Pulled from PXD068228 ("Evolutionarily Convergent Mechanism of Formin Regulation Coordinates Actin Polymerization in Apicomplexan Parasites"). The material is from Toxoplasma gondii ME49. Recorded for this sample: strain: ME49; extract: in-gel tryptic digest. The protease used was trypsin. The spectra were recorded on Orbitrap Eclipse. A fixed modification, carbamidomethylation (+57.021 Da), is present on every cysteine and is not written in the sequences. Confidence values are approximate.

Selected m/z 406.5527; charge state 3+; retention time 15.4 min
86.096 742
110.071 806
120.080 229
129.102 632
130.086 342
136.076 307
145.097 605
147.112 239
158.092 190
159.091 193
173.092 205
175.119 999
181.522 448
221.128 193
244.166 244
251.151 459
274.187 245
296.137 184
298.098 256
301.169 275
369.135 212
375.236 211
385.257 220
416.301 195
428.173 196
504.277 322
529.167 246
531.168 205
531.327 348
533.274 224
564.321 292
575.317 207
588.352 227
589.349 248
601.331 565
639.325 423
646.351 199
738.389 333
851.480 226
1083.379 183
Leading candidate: ASAHLHPELSR 99%
Formula: C52H84N18O16
Backbone bonds with an ion: 6 of 10
From protein: Uncharacterized protein (TGME49_234250, S8ETW5)
Location: 1198-1208
Organism: Toxoplasma gondii
Peak labels: 86.10 immonium L/I; 110.07 immonium H; 158.09 y1-NH3; 175.12 y1; 296.14 int. SAH; 301.17 y5^2+; 375.24 y3; 504.28 y4; 601.33 y5; 738.39 y6; 851.48 y7